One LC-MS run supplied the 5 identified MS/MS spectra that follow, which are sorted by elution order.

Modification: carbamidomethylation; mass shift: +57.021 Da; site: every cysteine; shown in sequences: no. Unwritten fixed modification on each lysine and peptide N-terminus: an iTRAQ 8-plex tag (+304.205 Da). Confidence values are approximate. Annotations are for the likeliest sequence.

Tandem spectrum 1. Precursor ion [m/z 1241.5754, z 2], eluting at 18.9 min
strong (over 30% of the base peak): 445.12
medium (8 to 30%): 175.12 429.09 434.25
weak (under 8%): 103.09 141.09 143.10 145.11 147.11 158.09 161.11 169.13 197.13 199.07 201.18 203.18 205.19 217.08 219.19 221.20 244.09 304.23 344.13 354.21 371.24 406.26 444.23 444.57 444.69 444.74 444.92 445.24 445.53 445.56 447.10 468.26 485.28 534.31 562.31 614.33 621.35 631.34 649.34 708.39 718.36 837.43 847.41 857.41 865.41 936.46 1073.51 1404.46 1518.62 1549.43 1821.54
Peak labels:
- 158.09: y1-NH3
- 175.12: y1
- 354.21: y3-NH3
- 371.24: y3
- 406.26: a1
- 434.25: b1
- 468.26: y4-NH3
- 485.28: y4
- 534.31: a2
- 562.31: b2
- 614.33: y5
- 621.35: a3
- 631.34: b3-H2O
- 649.34: b3
- 718.36: b4-H2O
- 837.43: a5
- 847.41: b5-H2O
- 857.41: y7
- 865.41: b5
- 936.46: b6
Peptide candidates:
1. EQSSEASETGVSENEENPVR - almost certain
Modified residues: only the fixed ones
Matched intensity: 28%
Measured neutral mass: 2481.136 Da

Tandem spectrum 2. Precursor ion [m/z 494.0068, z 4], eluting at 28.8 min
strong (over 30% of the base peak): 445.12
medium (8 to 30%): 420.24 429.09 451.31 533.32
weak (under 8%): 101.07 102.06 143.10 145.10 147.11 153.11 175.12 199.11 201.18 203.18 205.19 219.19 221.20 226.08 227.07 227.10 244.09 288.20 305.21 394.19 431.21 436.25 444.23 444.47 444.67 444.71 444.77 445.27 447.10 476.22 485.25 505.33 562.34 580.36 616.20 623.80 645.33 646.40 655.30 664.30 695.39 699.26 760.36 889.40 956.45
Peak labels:
- 101.07: immonium Q
- 102.06: immonium E
- 305.21: intact tag
- 420.24: b1
- 451.31: y1
- 505.33: a2
- 533.32: b2
- 562.34: y2-H2O
- 580.36: y2
- 646.40: b3
- 655.30: y8-H2O^2+
- 664.30: y8^2+
- 695.39: y3
- 956.45: y5
Peptide candidates:
1. DLIQDQNM[Oxidation]DEK - almost certain
Modified residues: oxidation on M8
Matched intensity: 30%
Measured neutral mass: 1971.998 Da

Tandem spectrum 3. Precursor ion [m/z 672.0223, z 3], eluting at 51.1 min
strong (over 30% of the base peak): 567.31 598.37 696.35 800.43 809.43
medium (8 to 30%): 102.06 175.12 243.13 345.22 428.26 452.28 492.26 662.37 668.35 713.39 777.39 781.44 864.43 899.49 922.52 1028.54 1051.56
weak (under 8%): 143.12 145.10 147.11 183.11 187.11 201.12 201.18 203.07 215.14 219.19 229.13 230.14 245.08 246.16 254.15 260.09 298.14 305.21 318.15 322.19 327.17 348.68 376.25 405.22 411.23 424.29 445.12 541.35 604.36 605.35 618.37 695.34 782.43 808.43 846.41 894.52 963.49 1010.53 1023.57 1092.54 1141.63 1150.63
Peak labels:
- 102.06: immonium E
- 175.12: y1
- 187.11: internal VS
- 203.07: internal SD
- 215.14: internal EI-CO
- 229.13: y2-NH3
- 243.13: internal EI
- 245.08: internal DE
- 246.16: y2
- 260.09: internal SDG
- 305.21: intact tag
- 318.15: internal GIM[Oxidation]
- 345.22: y3
- 424.29: a1
- 428.26: y4-CH4SO
- 452.28: b1
- 492.26: y4
- 541.35: y5-CH4SO
- 567.31: b2
- 598.37: y6-CH4SO
- 605.35: y5
- 662.37: y6
- 668.35: a3
- 696.35: b3
- 713.39: y7-CH4SO
- 777.39: y7
- 781.44: a4
- 782.43: a4 isotope
- 800.43: y8-CH4SO
- 809.43: b4
- 846.41: y8-H2O
- 864.43: y8
- 894.52: a5
- 899.49: y9-CH4SO
- 922.52: b5
- 963.49: y9
- 1023.57: a6
- 1028.54: y10-CH4SO
- 1051.56: b6
- 1092.54: y10
- 1141.63: y11-CH4SO
- 1150.63: b7
Peptide candidates:
1. FDEILEVSDGIM[Oxidation]VAR - almost certain
Modified residues: oxidation on M12
Matched intensity: 90%
Measured neutral mass: 2013.045 Da

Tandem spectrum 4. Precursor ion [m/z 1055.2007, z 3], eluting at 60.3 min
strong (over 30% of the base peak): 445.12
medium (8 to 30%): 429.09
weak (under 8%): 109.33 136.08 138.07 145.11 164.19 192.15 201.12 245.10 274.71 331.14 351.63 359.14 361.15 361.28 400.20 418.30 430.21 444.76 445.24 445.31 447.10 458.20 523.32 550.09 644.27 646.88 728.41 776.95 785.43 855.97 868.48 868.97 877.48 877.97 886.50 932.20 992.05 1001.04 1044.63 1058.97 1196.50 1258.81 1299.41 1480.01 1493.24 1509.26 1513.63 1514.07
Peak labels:
- 136.08: immonium Y
- 418.30: b1
- 646.88: b8^2+
- 728.41: b9^2+
- 785.43: b10^2+
- 877.48: b12-H2O^2+
- 877.97: b12-NH3^2+
- 886.50: b12^2+
- 992.05: b14-NH3^2+
- 1044.63: b6
Peptide candidates:
1. ILRDIETFYNTTVEEM[Oxidation]PM[Oxidation]NVADLI - highly likely
Modified residues: oxidation on M16 and oxidation on M18
Matched intensity: 11%
Measured neutral mass: 3162.580 Da

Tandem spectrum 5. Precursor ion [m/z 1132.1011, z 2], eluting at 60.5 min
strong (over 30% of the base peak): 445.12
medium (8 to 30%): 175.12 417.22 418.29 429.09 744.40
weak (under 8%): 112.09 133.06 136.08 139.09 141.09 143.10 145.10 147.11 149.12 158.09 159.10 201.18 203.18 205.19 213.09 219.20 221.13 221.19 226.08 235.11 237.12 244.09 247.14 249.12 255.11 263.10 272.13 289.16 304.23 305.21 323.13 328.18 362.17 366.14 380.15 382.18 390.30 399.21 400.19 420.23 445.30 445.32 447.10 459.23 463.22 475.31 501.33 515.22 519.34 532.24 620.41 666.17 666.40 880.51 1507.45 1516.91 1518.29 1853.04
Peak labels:
- 112.09: immonium R-NH3
- 136.08: immonium Y
- 158.09: y1-NH3
- 175.12: y1
- 272.13: y2-NH3
- 289.16: y2
- 305.21: intact tag
- 328.18: internal DVL
- 362.17: internal FVD
- 380.15: internal TYD
- 390.30: a1
- 399.21: y3-H2O
- 400.19: y3-NH3
- 417.22: y3
- 418.29: b1
- 463.22: internal TFVD
- 501.33: b2-H2O
- 515.22: y4-NH3
- 519.34: b2
- 532.24: y4
- 666.40: b3
- 744.40: y6
- 880.51: b5
Peptide candidates:
1. LTFVDFLTYDVLDQNR - almost certain
Modified residues: only the fixed ones
Matched intensity: 36%
Measured neutral mass: 2262.188 Da

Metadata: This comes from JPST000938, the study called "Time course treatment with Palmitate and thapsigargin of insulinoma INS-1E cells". The biological source of the sample is Rattus rattus. Recorded for this sample: material: INS-1E insulinoma cells; strain: INS-1E. Enzyme: trypsin. Instrument: LTQ Orbitrap Velos (fragmentation by HCD).